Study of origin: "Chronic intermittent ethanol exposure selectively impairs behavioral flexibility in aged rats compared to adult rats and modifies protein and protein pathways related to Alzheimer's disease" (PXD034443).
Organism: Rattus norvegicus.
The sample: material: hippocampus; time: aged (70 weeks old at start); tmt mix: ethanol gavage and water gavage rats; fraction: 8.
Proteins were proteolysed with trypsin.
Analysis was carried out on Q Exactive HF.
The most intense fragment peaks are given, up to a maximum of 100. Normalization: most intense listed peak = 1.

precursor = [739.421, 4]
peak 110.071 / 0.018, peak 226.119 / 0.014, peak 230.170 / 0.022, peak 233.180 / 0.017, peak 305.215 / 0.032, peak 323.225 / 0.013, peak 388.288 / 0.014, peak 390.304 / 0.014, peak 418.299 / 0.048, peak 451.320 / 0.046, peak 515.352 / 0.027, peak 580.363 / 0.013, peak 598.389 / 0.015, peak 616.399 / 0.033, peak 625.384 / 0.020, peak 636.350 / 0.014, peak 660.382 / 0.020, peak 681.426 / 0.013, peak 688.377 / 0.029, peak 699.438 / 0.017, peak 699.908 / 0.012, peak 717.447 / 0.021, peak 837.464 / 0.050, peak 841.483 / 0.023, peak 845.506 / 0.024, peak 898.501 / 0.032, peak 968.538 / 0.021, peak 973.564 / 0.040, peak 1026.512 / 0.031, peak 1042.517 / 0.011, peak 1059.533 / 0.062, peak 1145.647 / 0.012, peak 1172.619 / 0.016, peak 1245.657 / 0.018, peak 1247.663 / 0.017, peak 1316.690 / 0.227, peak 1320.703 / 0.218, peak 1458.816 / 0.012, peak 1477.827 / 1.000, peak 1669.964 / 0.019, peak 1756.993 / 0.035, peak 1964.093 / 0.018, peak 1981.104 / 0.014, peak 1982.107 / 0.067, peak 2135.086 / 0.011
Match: [TMTpro]-PLTTQQPQSGTLK[TMTpro]EPDSSK[TMTpro] (0.98)
Modified residues: a TMTpro tag on the N-terminus, a TMTpro tag on K13 and a TMTpro tag on K19
Calculated mass: 2953.6542 Da
Cleavages seen: 11 of 18
Protein's organism: Rattus norvegicus
Measured neutral mass: 2953.655 Da
Explained peaks: y1 451.320; y3 625.384; y5 837.464; y7²⁺ 699.908; y10 1669.964; y11 1756.993; y13 1982.107; b2 515.352; b3 616.399; b4 717.447; b5 845.506; b6 973.564; y13-H2O 1964.093; b3-H2O 598.389; b4-H2O 699.438; precursor²⁺ 1477.827; intact tag 305.215